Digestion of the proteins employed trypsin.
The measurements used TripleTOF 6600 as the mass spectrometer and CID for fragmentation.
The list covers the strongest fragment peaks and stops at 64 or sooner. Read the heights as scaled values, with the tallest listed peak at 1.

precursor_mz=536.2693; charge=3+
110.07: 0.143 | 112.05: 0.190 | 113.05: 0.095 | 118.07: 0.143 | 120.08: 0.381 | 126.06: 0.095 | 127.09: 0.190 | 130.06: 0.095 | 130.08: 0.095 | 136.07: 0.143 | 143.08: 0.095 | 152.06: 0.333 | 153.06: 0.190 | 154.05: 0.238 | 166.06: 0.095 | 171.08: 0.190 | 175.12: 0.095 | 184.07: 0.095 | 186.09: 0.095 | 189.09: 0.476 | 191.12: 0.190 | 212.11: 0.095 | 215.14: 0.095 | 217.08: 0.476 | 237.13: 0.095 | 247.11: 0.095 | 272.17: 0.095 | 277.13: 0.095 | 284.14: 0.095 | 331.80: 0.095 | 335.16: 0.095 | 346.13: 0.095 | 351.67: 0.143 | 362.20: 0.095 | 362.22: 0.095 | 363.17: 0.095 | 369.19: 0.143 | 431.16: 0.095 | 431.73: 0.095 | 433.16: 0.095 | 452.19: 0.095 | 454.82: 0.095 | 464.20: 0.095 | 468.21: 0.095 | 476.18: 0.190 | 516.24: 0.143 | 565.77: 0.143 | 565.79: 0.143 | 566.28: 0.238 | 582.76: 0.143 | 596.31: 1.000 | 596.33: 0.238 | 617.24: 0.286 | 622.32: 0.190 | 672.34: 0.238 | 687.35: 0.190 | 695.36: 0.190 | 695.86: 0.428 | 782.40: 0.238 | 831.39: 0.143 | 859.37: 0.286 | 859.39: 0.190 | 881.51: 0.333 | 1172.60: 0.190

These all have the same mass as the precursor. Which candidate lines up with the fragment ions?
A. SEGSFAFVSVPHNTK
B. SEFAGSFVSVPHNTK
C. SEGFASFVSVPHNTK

Select B (SEFAGSFVSVPHNTK). b and y ions matched: 7 for A, 9 for B and 7 for C.

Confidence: near certain
Marked peaks: 110.07: immonium H, 120.08: immonium F, 130.08: y1-17, 189.09: a2, 217.08: b2, 362.20: y3, 596.31: y5, 622.32: y12^2+, 687.35: y13-17^2+, 695.36: y6, 695.86: y13^2+, 782.40: y7, 881.51: y8, 1172.60: y11